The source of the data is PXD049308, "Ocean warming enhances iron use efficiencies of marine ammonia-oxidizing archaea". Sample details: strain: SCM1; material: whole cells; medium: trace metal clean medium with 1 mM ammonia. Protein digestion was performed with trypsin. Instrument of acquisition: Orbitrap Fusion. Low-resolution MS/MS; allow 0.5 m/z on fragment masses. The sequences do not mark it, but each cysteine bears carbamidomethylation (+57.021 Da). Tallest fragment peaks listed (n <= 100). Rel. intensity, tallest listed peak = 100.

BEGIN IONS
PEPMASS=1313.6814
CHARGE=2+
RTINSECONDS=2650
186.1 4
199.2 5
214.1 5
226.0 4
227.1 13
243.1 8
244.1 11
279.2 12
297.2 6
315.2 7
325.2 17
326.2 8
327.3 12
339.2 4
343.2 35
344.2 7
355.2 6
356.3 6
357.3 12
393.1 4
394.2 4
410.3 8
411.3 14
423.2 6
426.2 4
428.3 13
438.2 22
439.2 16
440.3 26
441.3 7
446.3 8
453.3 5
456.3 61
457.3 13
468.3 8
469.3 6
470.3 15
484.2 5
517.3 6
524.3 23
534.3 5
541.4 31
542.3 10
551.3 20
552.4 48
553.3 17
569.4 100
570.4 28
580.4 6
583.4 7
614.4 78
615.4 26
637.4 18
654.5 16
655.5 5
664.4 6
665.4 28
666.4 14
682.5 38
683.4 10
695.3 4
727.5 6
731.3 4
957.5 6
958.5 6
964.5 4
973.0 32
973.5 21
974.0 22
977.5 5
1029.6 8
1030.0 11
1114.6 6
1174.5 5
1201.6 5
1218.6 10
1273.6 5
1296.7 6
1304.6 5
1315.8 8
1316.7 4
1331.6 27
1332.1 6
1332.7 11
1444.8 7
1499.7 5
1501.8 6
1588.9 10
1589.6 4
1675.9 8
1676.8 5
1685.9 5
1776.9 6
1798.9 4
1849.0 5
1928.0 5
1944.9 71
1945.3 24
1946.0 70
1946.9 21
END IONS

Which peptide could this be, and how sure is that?
ENVLLIPATSSGENSGSNEIPAWIK
Est. probability: 0.99
Other contenders: none

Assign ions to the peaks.
226.0  b2-H2O
227.1  b2-NH3
244.1  b2
315.2  a3
325.2  b3-H2O
343.2  b3
428.3  a4 or y3-H2O
438.2  b4-H2O
446.3  y3
456.3  b4
457.3  b4 iso1
517.3  y4
541.4  a5
551.3  b5-H2O
552.4  b5-NH3
553.3  b5-NH3 iso1
569.4  b5
570.4  b5 iso1
614.4  y5
615.4  y5 iso1
654.5  a6
664.4  b6-H2O
665.4  b6-NH3
666.4  b6-NH3 iso1
682.5  b6
683.4  b6 iso1
727.5  y6
973.0  y19++
1029.6  y20++
1114.6  y10
1201.6  y11
1304.6  precursor-H2O++
1315.8  y12
1316.7  y12 iso1
1444.8  y13
1501.8  y14
1588.9  y15
1675.9  y16
1676.8  y16 iso1
1776.9  y17
1928.0  y19-NH3
1944.9  y19

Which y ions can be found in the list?
y3, y4, y5, y6, y10, y11, y12, y13, y14, y15, y16, y17, y19 and y20.